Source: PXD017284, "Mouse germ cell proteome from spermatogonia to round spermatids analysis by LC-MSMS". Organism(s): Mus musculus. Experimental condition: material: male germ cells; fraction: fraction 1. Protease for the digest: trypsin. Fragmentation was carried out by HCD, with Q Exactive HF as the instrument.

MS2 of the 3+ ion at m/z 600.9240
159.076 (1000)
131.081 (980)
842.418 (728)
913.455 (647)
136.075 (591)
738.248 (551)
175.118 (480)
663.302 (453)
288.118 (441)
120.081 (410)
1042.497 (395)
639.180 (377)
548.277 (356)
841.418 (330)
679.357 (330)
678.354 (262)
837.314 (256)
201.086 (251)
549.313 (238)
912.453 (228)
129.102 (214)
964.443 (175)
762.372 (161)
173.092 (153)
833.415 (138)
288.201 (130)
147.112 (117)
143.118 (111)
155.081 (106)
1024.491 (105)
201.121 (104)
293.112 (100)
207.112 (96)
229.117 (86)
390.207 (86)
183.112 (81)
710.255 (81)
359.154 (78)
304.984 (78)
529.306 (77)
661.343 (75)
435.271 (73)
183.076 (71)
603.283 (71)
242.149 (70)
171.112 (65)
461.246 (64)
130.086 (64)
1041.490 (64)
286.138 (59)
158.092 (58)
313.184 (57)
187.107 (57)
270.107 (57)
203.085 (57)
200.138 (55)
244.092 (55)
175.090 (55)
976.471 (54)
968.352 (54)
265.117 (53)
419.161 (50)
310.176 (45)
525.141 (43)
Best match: C(pyrocam)HEDNVVMAVDSATNR, 70%
Fragment ions: b6 738.248; y1 175.118; y6 663.302; b5 639.180; y5 548.277; b7 837.314; y9 964.443; y7 762.372; y8 833.415; y3 390.207; a6 710.255; y4 461.246; int AVD 286.138; y1-NH3 158.092; int NVV 313.184; b8 968.352; b7^2+ 419.161; b4 525.141